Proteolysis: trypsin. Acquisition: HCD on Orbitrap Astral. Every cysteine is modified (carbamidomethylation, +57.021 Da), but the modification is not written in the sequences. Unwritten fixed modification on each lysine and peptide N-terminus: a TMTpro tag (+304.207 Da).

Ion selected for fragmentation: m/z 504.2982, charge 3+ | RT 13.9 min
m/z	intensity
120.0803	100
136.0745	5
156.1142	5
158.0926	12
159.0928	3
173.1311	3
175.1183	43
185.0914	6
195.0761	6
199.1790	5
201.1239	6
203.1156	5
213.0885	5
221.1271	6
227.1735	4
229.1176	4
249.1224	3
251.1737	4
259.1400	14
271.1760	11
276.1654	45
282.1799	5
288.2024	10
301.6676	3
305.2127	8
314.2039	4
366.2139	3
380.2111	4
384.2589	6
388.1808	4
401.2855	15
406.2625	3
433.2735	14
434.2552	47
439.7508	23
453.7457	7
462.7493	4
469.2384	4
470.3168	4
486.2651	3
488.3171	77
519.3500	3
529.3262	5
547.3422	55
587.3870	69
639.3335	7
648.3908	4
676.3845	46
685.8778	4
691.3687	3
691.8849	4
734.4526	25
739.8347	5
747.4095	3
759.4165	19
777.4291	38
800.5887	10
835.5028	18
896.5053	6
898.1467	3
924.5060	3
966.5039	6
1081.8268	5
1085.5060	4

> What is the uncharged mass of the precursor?
1509.873 Da, found by subtracting 1.00728 from the m/z and multiplying the difference by 3.

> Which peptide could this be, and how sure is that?
1. EIETFVSLLR (confidence 0.99)

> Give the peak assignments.
120.08 imm(F); 158.09 y1-NH3; 175.12 y1; 199.18 int. LL-CO; 201.12 int. SL; 221.13 int. TF-CO; 227.17 int. LL; 249.12 int. TF; 271.18 y2-NH3; 288.20 y2; 305.21 intact tag; 314.20 int. SLL; 384.26 y3-NH3; 401.29 y3; 406.26 a1; 434.26 b1; 488.32 y4; 519.35 a2; 529.33 b2-H2O; 547.34 b2; 587.39 y5; 648.39 a3; 676.38 b3; 734.45 y6; 759.42 b4-H2O; 777.43 b4; 835.50 y7; 896.51 a5; 924.51 b5

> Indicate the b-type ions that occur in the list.
b1, b2, b3, b4 and b5.